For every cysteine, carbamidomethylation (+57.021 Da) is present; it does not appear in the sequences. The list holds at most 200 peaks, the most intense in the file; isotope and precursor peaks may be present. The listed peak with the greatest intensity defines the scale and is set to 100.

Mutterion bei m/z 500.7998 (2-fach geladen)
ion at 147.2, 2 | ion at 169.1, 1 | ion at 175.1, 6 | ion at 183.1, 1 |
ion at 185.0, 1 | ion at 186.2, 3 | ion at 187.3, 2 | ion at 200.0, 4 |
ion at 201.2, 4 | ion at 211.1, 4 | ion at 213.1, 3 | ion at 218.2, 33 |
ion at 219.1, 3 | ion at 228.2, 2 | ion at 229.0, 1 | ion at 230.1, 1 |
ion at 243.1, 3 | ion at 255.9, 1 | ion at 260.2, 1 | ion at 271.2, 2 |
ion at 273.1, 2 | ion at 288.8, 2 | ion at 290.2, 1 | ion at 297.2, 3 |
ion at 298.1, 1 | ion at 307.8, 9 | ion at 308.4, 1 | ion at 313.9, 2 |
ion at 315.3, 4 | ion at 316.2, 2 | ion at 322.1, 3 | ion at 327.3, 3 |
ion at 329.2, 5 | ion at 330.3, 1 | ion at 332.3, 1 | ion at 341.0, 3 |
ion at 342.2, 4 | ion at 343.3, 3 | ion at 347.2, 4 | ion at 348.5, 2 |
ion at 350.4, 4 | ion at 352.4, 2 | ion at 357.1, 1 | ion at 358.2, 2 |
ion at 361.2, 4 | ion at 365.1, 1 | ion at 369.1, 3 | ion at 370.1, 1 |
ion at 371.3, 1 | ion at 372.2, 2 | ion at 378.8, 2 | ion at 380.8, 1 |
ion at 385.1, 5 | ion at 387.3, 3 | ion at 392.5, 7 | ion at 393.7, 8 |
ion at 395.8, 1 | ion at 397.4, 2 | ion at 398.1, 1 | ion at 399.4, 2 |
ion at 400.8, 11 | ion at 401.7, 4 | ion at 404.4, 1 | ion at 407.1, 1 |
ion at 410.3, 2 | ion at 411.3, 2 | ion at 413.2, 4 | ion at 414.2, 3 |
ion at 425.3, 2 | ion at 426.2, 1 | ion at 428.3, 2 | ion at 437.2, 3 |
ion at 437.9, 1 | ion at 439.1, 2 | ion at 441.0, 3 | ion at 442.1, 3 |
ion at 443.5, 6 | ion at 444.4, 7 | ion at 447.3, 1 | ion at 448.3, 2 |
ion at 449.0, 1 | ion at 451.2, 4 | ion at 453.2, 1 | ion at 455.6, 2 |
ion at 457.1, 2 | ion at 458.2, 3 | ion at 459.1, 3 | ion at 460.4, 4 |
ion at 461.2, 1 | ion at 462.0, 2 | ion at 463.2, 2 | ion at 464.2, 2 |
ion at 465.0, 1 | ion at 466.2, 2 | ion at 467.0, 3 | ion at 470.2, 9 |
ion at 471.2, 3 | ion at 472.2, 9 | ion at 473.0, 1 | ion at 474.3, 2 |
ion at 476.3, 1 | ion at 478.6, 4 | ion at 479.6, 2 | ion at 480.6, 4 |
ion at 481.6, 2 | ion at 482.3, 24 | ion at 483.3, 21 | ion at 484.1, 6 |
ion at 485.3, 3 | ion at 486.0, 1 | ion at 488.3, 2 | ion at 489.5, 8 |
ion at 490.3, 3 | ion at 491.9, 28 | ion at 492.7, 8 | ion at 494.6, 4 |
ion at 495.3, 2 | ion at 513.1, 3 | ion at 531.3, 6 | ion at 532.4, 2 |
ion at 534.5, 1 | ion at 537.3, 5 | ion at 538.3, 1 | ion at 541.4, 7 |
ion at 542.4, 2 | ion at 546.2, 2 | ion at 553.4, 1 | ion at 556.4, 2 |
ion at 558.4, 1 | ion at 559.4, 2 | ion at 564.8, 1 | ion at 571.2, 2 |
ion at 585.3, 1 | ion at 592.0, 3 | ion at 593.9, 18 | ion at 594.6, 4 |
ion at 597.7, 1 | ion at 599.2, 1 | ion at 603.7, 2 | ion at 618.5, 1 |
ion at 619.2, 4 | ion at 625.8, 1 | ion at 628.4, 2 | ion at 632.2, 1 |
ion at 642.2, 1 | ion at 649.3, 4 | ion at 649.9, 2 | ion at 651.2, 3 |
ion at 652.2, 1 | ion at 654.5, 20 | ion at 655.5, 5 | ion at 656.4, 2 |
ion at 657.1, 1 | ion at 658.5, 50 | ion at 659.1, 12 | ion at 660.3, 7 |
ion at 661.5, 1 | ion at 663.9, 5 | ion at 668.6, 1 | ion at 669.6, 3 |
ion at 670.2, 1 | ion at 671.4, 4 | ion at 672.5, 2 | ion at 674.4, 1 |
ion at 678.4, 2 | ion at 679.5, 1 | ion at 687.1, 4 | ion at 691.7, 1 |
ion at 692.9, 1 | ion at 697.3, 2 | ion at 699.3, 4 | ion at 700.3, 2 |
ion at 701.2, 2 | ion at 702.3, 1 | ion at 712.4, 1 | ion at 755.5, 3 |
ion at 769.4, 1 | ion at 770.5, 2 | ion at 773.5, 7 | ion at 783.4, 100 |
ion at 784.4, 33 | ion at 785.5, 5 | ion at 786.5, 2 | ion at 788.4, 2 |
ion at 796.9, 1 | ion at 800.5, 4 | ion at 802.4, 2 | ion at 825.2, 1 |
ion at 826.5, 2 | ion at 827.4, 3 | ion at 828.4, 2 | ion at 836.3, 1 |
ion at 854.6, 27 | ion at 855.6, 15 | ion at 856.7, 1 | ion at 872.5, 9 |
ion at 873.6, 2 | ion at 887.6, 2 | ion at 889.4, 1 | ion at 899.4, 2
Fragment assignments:
147.2 y1 +K
218.2 y2 +A
347.2 y3 +E
460.4 y4 +L
531.3 y5 +A
773.5 y7 +LE
228.2 b2 +AR
470.2 b4 +LE
541.4 b5 +A
654.5 b6 +L
783.4 b7 +E
854.6 b8 +A
211.1 b2-NH3
491.9 parent-H2O 2+
461.2 y4 isotope
471.2 b4 isotope
532.4 y5 isotope
542.4 b5 isotope
655.5 b6 isotope
784.4 b7 isotope
855.6 b8 isotope
Hits:
  ARLEALEAK | confident
Monoisotopic mass: 999.5713 Da
Precursor error: +13.7 ppm
Intensity explained: 35%
Bond coverage: 6 of 8
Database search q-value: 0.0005
Residues the ladder does not order: A1-R2, L3-E4

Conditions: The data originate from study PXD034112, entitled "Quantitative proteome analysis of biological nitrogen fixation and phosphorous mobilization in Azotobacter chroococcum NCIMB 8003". Cells washed in phosphate buffer, sonicated, proteins precipitated with 2D Clean-Up kit, resuspended in urea buffer; label-free LC-MS/MS on Orbitrap Fusion. Experimental condition: organism: Azotobacter chroococcum; strain: NCIMB 8003; material: cells. Enzyme: trypsin. Measured on Orbitrap Fusion (CID). Low-resolution MS/MS; allow 0.5 m/z on fragment masses.